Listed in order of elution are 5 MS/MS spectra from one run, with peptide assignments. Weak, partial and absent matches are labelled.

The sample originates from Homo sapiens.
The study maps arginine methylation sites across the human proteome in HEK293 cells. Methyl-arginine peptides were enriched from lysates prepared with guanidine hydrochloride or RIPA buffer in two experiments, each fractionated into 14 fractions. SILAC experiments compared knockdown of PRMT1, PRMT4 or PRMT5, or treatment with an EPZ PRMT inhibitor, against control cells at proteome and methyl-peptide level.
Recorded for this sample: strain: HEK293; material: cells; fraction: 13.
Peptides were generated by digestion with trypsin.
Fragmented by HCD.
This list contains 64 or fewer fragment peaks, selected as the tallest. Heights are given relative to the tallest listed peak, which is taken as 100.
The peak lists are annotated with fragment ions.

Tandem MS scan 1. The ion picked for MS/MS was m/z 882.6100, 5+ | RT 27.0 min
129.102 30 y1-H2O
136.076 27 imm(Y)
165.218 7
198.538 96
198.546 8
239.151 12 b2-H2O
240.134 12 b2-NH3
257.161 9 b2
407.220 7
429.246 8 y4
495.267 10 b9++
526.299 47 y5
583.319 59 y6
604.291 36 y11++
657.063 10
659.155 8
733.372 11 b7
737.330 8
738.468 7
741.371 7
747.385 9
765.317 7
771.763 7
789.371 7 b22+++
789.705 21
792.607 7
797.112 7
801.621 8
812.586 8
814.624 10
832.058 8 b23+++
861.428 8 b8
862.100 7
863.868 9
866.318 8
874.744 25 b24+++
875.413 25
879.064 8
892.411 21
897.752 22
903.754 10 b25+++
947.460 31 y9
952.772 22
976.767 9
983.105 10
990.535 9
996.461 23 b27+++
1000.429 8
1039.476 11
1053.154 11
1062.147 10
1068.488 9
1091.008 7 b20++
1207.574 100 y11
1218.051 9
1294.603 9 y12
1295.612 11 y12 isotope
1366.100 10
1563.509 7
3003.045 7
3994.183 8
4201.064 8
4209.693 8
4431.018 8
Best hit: KQPHGGQQKPSYGSGYQSHQGQQQSYN[Deamidated]QSPYSNYGPPQGK
Estimated probability: 20%
Alternative assignments: KQPHGGQQKPSYGSGYQSHQGQQQSYNQSPYSNYGPPQGK selected as M+1 (20%); KQPHGGQQKPSYGSGYQSHQGQQQ[Deamidated]SYNQSPYSNYGPPQGK (10%); KQPHGGQQKPSYGSGYQSHQGQQ[Deamidated]QSYNQSPYSNYGPPQGK (10%)
Precursor neutral mass: 4408.014 Da

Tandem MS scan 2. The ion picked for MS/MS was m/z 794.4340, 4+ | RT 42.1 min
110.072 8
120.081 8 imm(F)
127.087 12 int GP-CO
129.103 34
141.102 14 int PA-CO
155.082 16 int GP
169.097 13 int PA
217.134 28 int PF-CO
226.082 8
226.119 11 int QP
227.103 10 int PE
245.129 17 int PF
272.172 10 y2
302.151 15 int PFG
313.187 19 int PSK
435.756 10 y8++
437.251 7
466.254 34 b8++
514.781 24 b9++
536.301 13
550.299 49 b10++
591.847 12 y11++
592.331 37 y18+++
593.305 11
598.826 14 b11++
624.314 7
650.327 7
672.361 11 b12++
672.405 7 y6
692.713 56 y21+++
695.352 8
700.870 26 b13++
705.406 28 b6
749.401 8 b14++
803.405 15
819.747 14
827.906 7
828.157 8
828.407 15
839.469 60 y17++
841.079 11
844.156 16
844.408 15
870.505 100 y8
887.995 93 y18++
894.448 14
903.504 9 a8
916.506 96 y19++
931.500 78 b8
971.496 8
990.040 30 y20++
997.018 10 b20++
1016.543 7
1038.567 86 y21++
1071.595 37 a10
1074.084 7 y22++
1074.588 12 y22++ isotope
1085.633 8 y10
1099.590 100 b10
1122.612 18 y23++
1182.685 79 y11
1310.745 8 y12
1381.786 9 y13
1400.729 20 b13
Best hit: KPRPPEPEPAPFGPPGAAAQPSKPTSTVLPR
Estimated probability: 99%
Alternative assignments: none
Calculated monoisotopic mass: 3173.6986 Da | Precursor error: +2.6 ppm | Matched intensity: 85% | Precursor neutral mass: 3173.707 Da

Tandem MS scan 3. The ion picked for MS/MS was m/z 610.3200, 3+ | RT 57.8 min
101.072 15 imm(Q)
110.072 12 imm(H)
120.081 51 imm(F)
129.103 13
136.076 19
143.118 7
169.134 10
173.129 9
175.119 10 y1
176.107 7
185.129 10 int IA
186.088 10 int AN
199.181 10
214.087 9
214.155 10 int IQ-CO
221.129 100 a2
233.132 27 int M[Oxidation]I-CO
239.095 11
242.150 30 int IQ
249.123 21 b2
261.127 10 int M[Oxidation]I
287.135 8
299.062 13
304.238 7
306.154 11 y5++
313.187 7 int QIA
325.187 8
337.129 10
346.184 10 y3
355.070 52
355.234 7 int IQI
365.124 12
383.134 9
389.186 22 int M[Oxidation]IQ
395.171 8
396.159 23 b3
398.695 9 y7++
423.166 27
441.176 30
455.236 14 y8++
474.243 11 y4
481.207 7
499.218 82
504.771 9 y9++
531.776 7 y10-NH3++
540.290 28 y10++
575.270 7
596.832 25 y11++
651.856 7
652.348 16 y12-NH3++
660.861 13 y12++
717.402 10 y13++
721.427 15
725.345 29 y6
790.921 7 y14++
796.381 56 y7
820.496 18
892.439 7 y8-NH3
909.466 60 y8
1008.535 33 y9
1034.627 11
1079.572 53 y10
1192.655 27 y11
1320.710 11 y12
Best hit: TFM[Oxidation]IQIAVLANHQNGR
Estimated probability: 90%
Alternative assignments: none
Calculated monoisotopic mass: 1827.9414 Da | Precursor error: -1.8 ppm | Matched intensity: 66% | Precursor neutral mass: 1827.938 Da

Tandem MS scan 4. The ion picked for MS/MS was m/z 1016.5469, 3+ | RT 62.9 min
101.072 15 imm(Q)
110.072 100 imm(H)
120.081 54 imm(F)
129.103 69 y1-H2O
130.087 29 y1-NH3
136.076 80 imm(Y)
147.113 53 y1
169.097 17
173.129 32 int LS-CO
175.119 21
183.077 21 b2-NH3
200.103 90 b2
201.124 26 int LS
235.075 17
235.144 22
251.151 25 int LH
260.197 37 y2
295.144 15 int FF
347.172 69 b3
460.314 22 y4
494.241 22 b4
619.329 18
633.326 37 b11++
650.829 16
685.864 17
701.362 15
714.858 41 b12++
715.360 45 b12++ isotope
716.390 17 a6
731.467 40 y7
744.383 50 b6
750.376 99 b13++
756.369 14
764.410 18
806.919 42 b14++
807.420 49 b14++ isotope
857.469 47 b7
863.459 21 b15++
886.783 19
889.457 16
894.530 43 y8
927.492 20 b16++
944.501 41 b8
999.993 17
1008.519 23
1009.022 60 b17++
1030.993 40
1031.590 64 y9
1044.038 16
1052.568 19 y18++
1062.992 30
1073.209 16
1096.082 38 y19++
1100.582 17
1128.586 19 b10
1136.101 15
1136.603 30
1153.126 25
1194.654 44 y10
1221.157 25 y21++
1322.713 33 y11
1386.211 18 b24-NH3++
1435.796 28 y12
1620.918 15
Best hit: AQFFLHLSPSHYALLQYHYGTLSLLK
Estimated probability: 99%
Alternative assignments: none
Calculated monoisotopic mass: 3046.6069 Da | Precursor error: +3.9 ppm | Matched intensity: 79% | Precursor neutral mass: 3046.619 Da

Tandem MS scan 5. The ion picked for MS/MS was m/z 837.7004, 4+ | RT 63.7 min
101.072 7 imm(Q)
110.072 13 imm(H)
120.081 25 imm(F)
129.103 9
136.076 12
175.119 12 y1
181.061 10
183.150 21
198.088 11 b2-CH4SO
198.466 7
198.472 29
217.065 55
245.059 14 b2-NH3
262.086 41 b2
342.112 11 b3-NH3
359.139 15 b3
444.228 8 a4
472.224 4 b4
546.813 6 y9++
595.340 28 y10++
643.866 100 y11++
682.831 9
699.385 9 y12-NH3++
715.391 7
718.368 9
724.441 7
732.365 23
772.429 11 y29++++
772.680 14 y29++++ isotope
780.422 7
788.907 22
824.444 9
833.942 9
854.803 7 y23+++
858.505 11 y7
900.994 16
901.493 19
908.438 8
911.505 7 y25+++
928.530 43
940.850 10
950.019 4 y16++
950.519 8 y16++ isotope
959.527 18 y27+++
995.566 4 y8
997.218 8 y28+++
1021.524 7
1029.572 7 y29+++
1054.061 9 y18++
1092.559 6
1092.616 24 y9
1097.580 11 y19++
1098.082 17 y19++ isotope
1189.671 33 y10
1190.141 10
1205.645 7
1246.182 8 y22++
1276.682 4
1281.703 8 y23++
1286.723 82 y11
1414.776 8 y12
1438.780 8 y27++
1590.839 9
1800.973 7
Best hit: M[Oxidation]NPLGSGLALAISHASHFLQPPPHQSIIIER
Estimated probability: 99%
Alternative assignments: none
Calculated monoisotopic mass: 3346.7609 Da | Precursor error: +3.5 ppm | Matched intensity: 61% | Precursor neutral mass: 3346.772 Da